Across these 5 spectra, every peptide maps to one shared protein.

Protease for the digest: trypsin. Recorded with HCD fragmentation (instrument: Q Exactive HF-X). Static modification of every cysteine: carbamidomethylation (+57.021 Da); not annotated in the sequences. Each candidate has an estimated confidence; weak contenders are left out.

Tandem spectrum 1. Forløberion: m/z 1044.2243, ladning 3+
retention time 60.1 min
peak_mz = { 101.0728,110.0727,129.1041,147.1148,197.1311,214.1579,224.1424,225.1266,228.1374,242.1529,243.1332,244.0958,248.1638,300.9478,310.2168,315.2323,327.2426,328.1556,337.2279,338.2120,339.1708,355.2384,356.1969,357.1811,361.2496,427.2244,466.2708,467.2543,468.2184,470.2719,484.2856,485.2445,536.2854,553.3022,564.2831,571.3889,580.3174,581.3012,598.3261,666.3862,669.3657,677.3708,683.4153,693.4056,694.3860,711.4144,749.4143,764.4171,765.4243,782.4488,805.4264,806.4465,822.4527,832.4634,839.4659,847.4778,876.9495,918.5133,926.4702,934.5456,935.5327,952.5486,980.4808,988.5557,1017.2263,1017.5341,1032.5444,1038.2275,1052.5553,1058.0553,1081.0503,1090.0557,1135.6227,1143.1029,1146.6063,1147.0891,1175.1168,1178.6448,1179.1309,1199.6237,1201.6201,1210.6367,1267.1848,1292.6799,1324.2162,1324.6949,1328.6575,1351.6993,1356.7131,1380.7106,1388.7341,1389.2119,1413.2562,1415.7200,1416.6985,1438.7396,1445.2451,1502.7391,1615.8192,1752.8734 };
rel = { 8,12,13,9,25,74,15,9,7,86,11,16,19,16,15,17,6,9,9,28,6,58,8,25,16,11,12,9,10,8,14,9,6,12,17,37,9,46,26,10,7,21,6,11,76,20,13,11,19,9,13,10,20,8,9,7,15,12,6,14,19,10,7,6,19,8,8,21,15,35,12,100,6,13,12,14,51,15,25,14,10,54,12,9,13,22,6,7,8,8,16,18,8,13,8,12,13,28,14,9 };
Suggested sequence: QLIENLAGIPTEVHLSSEFGYNM(ox)PLLTK
Confidence: 0.99
Peak annotations:
147.1148	y1
248.1638	y2
361.2496	y3
571.3889	y5
832.4634	y7
1052.5553	y9
1199.6237	y10
1328.6575	y11
1415.7200	y12
1502.7391	y13
1615.8192	y14
1752.8734	y15
876.9495	y15(2+)
926.4702	y16(2+)
1090.0557	y19(2+)
1146.6063	y20(2+)
1175.1168	y21(2+)
1210.6367	y22(2+)
1267.1848	y23(2+)
1388.7341	y25(2+)
1445.2451	y26(2+)
242.1529	b2
355.2384	b3
484.2856	b4
598.3261	b5
711.4144	b6
782.4488	b7
839.4659	b8
952.5486	b9
129.1041	y1-H2O
988.5557	y9-CH4SO
1135.6227	y10-CH4SO
1351.6993	y12-CH4SO
1438.7396	y13-CH4SO
1058.0553	y19-CH4SO(2+)
1081.0503	y19-H2O(2+)
1143.1029	y21-CH4SO(2+)
1201.6201	y22-H2O(2+)
1356.7131	y25-CH4SO(2+)
1413.2562	y26-CH4SO(2+)
224.1424	b2-H2O
225.1266	b2-NH3
337.2279	b3-H2O
338.2120	b3-NH3
466.2708	b4-H2O
467.2543	b4-NH3
580.3174	b5-H2O
581.3012	b5-NH3
693.4056	b6-H2O
694.3860	b6-NH3
765.4243	b7-NH3
822.4527	b8-NH3
934.5456	b9-H2O
935.5327	b9-NH3
749.4143	b14-H2O(2+)
806.4465	b15-NH3(2+)
101.0728	a1
214.1579	a2
327.2426	a3
683.4153	a6
1038.2275	prec-H2O(3+)
228.1374	internal-NL
244.0958	internal-EN
328.1556	internal-PTE
339.1708	internal-IEN-H2O
356.1969	internal-NLAG
357.1811	internal-IEN
427.2244	internal-PTEV
564.2831	internal-PTEVH
677.3708	internal-PTEVHL
110.0727	immonium H

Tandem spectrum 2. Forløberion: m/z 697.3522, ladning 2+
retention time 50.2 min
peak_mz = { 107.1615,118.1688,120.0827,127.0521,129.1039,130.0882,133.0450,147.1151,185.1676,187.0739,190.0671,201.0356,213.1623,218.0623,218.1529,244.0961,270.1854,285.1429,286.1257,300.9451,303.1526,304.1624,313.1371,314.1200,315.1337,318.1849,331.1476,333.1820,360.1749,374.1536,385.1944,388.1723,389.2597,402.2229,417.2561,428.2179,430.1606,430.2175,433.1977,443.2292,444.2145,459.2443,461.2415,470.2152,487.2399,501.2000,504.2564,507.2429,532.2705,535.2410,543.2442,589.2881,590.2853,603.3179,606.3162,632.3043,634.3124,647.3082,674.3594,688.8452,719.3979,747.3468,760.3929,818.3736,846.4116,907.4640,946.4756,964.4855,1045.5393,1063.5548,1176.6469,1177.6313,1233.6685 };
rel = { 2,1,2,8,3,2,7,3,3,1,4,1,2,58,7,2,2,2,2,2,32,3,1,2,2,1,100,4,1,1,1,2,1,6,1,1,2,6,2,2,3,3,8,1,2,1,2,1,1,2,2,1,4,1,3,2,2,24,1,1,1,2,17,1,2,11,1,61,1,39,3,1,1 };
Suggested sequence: CGIVGFIGEQDAK
Confidence: 0.99
Peak annotations:
147.1151	y1
218.1529	y2
333.1820	y3
461.2415	y4
590.2853	y5
647.3082	y6
760.3929	y7
907.4640	y8
964.4855	y9
1063.5548	y10
1176.6469	y11
1233.6685	y12
218.0623	b2
331.1476	b3
430.2175	b4
487.2399	b5
634.3124	b6
129.1039	y1-H2O
130.0882	y1-NH3
443.2292	y4-H2O
444.2145	y4-NH3
946.4756	y9-H2O
1045.5393	y10-H2O
313.1371	b3-H2O
133.0450	a1
190.0671	a2
303.1526	a3
402.2229	a4
459.2443	a5
606.3162	a6
688.8452	prec-NH3(2+)
185.1676	internal-IV-CO
187.0739	internal-GE
213.1623	internal-IV
244.0961	internal-QD
270.1854	internal-GIV
315.1337	internal-GEQ
318.1849	internal-GFI
417.2561	internal-IVGF
428.2179	internal-IGEQ
430.1606	internal-GEQD
120.0827	immonium F

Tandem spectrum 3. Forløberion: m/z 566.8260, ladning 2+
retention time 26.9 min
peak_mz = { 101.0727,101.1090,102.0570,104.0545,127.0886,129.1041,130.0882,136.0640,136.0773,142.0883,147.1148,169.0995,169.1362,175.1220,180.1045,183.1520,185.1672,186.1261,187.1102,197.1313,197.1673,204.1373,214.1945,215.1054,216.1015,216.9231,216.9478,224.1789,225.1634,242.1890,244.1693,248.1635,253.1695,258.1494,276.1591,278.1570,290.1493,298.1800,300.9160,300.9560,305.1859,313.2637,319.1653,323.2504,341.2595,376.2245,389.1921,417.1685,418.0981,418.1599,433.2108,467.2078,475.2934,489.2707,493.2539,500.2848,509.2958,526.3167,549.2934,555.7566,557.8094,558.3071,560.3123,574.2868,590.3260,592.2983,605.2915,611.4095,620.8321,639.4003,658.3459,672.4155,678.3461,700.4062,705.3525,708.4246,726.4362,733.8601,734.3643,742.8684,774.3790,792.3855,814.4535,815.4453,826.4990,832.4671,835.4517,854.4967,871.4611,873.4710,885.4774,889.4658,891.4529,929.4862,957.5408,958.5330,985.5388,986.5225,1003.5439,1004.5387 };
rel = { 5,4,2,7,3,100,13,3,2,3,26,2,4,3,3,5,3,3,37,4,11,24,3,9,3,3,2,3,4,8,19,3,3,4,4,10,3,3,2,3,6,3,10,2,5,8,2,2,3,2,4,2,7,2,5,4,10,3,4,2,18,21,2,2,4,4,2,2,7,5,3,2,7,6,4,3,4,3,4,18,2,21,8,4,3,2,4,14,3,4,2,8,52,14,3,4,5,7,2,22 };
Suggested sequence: KIVSDDVAGTK
Confidence: 0.90
Peak annotations:
147.1148	y1
248.1635	y2
305.1859	y3
376.2245	y4
475.2934	y5
590.3260	y6
705.3525	y7
792.3855	y8
891.4529	y9
1004.5387	y10
242.1890	b2
341.2595	b3
658.3459	b6
885.4774	b9
986.5225	b10
129.1041	y1-H2O
130.0882	y1-NH3
774.3790	y8-H2O
224.1789	b2-H2O
225.1634	b2-NH3
323.2504	b3-H2O
101.1090	a1
214.1945	a2
313.2637	a3
958.5330	a10
557.8094	prec-H2O(2+)
558.3071	prec-NH3(2+)
417.1685	internal-VSDD

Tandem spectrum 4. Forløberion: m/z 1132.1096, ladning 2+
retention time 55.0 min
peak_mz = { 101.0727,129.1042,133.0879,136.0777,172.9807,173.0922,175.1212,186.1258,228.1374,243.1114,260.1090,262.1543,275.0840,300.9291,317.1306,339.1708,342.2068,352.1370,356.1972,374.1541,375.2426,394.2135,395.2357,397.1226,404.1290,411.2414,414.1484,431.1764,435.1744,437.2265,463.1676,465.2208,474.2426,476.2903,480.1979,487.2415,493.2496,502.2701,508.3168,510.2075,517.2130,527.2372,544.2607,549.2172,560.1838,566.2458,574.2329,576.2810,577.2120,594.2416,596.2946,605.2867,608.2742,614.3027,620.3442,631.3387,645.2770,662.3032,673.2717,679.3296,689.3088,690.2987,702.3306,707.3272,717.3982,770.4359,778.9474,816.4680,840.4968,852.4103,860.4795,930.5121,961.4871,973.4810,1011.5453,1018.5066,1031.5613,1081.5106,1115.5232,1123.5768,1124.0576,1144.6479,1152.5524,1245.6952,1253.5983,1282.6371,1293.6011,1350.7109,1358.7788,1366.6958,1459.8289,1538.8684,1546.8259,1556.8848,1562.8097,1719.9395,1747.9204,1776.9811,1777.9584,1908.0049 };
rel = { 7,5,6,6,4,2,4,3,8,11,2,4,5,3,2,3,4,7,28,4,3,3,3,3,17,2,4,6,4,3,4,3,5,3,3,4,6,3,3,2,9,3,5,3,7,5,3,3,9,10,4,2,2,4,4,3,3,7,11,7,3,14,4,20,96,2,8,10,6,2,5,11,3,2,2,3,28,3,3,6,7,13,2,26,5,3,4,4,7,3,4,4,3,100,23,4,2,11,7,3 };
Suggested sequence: INQMGYPTLTITNVPGSTLSR
Confidence: 0.99
Peak annotations:
175.1212	y1
262.1543	y2
375.2426	y3
476.2903	y4
620.3442	y6
717.3982	y7
816.4680	y8
930.5121	y9
1031.5613	y10
1144.6479	y11
1245.6952	y12
1358.7788	y13
1459.8289	y14
1556.8848	y15
778.9474	y15(2+)
1719.9395	y16
860.4795	y16(2+)
1776.9811	y17
1908.0049	y18
228.1374	b2
356.1972	b3
487.2415	b4
544.2607	b5
707.3272	b6
1018.5066	b9
1546.8259	b14
1538.8684	y15-H2O
770.4359	y15-NH3(2+)
339.1708	b3-NH3
527.2372	b5-NH3
690.2987	b6-NH3
679.3296	a6
243.1114	internal-NQ
260.1090	internal-QM
317.1306	internal-QMG
352.1370	internal-MGY
374.1541	internal-NQM
431.1764	internal-NQMG
480.1979	internal-QMGY
101.0727	immonium Q
136.0777	immonium Y

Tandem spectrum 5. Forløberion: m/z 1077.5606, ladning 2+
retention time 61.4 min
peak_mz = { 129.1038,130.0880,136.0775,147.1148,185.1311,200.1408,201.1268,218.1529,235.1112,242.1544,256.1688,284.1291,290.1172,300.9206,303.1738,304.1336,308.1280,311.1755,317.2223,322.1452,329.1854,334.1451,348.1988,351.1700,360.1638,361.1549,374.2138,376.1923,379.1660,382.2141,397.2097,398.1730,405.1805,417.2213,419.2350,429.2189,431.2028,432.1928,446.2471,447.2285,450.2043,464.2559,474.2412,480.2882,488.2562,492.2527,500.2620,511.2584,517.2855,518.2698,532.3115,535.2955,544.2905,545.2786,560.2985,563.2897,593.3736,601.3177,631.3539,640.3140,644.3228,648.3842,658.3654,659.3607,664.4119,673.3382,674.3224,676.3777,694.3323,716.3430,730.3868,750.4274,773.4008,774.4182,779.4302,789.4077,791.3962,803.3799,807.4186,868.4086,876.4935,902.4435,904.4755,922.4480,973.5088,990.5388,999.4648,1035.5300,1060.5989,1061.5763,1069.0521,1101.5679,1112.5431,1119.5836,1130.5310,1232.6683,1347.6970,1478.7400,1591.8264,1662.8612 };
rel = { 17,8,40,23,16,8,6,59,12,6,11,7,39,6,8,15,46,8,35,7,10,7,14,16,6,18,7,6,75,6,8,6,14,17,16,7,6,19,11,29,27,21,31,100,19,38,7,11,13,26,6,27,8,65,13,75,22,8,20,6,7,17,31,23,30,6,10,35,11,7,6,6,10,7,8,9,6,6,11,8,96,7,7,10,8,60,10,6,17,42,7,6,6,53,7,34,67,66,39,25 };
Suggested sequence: GSYALALMDLENPDAIYVAK
Confidence: 0.99
Peak annotations:
147.1148	y1
218.1529	y2
317.2223	y3
480.2882	y4
593.3736	y5
664.4119	y6
876.4935	y8
990.5388	y9
1119.5836	y10
560.2985	y10(2+)
1232.6683	y11
1347.6970	y12
1478.7400	y13
1591.8264	y14
1662.8612	y15
308.1280	b3
379.1660	b4
492.2527	b5
563.2897	b6
676.3777	b7
807.4186	b8
922.4480	b9
1035.5300	b10
129.1038	y1-H2O
130.0880	y1-NH3
200.1408	y2-H2O
201.1268	y2-NH3
973.5088	y9-NH3
1101.5679	y10-H2O
290.1172	b3-H2O
361.1549	b4-H2O
474.2412	b5-H2O
545.2786	b6-H2O
658.3654	b7-H2O
789.4077	b8-H2O
351.1700	a4
464.2559	a5
535.2955	a6
648.3842	a7
1069.0521	prec-NH3(2+)
185.1311	internal-AL
235.1112	internal-YA
256.1688	internal-ALA
284.1291	internal-PDA
304.1336	internal-SYA-H2O
322.1452	internal-SYA
348.1988	internal-YAL
360.1638	internal-LMD
398.1730	internal-NPDA
419.2350	internal-YALA
431.2028	internal-ALMD
136.0775	immonium Y

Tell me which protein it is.
Glutamine--fructose-6-phosphate aminotransferase [isomerizing] (glmS, A0AAW9JYT9, Carnobacterium maltaromaticum).

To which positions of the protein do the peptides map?
CGIVGFIGEQDAK (2-14), KIVSDDVAGTK (57-67), GSYALALMDLENPDAIYVAK (156-175), QLIENLAGIPTEVHLSSEFGYNMPLLTK (312-339), INQMGYPTLTITNVPGSTLSR (362-382).

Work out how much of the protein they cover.
The sequence coverage is 93 of 602 residues, equal to 15%.